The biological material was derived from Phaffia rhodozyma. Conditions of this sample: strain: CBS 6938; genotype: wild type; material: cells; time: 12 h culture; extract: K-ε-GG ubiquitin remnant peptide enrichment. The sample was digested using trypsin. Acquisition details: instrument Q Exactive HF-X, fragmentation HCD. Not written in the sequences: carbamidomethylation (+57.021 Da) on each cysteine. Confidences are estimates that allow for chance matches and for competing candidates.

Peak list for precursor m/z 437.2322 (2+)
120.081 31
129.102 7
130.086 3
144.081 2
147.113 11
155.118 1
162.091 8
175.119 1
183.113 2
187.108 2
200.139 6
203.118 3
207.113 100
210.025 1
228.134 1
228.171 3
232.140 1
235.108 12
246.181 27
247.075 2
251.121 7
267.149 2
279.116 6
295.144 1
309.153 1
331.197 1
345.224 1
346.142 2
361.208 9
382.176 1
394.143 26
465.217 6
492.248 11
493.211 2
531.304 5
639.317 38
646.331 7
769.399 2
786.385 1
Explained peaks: y5 646.33 | a2 200.14 | y4 531.30 | y2 232.14 | y3 345.22 | y1 175.12 | b2 228.13
Candidate: NLDWLGR (prob. 0.90)
PTMs: none
Chemical formula: C39H60N12O11
Monoisotopic mass: 872.4505 Da
Precursor error: -0.7 ppm
Share of listed intensity explained: 7%
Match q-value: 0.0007
Protein: 26S proteasome regulatory subunit RPN2 (A0A0F7SWE1)
Residues: 407-413